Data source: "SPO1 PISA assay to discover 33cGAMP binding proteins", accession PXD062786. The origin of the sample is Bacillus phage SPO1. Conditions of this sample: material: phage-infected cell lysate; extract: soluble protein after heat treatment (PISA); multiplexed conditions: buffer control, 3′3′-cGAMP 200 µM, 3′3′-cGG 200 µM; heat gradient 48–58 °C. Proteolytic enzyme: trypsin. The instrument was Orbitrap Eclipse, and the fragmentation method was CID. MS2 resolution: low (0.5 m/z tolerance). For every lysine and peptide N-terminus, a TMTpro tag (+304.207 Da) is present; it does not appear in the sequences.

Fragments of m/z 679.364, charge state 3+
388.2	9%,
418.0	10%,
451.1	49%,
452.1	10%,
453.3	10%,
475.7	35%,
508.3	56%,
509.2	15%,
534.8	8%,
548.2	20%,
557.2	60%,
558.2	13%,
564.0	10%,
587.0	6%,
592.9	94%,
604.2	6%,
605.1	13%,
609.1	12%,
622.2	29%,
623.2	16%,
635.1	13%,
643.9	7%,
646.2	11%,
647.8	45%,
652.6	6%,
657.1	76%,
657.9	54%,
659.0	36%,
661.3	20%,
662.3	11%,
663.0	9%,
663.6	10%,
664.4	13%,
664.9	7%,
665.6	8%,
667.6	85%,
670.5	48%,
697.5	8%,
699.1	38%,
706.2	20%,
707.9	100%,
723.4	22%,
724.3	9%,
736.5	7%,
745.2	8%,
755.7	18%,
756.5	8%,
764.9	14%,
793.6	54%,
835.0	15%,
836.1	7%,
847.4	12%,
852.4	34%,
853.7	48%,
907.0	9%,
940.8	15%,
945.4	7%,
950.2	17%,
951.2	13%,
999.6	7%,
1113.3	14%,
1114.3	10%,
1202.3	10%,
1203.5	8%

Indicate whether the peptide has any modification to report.
No, there is none to report.

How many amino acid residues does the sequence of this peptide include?
14 residues in total.

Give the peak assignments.
451.1 = y1 +K | 508.3 = y2 +G | 622.2 = y3 +N | 723.4 = y4 +T | 852.4 = y5 +E | 475.7 = b7^2 | 1113.3 = b8 +Y | 557.2 = b8^2 | 592.9 = b9^2 +A | 657.1 = b10^2 +E | 707.9 = b11^2 +T | 764.9 = b12^2 +N | 793.6 = b13^2 +G | 604.2 = y3-18 | 706.2 = y4-17 | 534.8 = y7-18^2 | 548.2 = b8-18^2 | 699.1 = b11-18^2 | 452.1 = y1 M+1 | 509.2 = y2 M+1 | 724.3 = y4 M+1 | 1114.3 = b8 M+1

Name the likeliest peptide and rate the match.
SATSIDAYAETNGK
Reliability: confident, 99%